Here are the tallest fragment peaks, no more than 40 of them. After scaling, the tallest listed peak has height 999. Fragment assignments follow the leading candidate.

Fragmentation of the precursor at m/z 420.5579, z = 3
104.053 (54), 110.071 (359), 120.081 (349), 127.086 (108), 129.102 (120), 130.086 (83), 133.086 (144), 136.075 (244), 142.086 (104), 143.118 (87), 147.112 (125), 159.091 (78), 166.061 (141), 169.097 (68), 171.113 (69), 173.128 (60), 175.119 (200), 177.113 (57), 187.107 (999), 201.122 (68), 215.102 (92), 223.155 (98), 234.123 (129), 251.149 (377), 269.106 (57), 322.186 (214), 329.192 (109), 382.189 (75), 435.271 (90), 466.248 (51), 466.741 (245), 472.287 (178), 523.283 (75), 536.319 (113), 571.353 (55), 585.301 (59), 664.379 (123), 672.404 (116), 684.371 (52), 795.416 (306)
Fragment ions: 175.119 [y1] | 322.186 [y2] | 435.271 [y3] | 536.319 [y4] | 664.379 [y5] | 795.416 [y6] | 466.741 [y7^2+] | 523.283 [y8^2+] | 215.102 [b2] | 187.107 [a2] | 223.155 [internal LH-28] | 251.149 [internal LH] | 269.106 [internal HM] | 382.189 [internal LHM] | 104.053 [imm M] | 110.071 [imm H] | 120.081 [imm F]
Putative peptide: DVLHMQTIFR - confident, 99%
Modifications: none; Calculated monoisotopic mass: 1258.6492 Da; Precursor error: +2.1 ppm; Intensity explained: 62%; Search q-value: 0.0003; Neutral mass: 1258.652 Da; Order not fixed by the main ion series: D1-V2

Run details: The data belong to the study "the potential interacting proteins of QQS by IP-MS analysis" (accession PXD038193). Taxon: Arabidopsis thaliana. Digestion enzyme: trypsin. Instrument: LTQ, HCD.